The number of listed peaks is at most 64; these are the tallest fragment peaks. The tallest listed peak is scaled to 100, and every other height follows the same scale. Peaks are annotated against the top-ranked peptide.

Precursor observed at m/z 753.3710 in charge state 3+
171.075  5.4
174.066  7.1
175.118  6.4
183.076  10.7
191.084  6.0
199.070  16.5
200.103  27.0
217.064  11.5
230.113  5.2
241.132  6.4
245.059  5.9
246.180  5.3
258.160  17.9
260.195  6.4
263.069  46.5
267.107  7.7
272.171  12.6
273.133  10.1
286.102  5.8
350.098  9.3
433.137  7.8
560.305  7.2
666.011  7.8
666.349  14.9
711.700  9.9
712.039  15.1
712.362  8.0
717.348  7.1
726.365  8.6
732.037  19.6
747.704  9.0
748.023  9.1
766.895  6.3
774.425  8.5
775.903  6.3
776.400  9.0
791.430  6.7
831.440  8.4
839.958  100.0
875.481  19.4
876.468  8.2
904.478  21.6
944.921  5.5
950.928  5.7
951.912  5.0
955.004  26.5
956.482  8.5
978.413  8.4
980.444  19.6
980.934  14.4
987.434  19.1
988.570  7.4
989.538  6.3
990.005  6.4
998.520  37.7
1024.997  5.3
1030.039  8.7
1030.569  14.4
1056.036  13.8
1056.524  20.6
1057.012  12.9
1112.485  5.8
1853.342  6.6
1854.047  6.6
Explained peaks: 839.958 y13++ | 263.069 b2 | 998.520 y16++ | 955.004 y15++ | 904.478 y14++ | 732.037 p-CH4SO+++ | 199.070 b2-CH4SO | 666.349 y16+++ 13C | 1056.036 y17++ | 350.098 b3 | 831.440 y13-NH3++ | 433.137 b4-H2O | 666.011 y16+++ | 791.430 y12++ | 990.005 y16-NH3++ | 245.059 b2-H2O | 286.102 b3-CH4SO | 246.180 y2
Interpretation: M[+15.9949]DSTEPPYSQK[+42.0470]RYEEIVK, less likely, 35%

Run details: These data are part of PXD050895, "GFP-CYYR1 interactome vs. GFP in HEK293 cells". Species sampled: Homo sapiens. Digestion enzyme: trypsin. Instrument and fragmentation method: Q Exactive HF-X, HCD.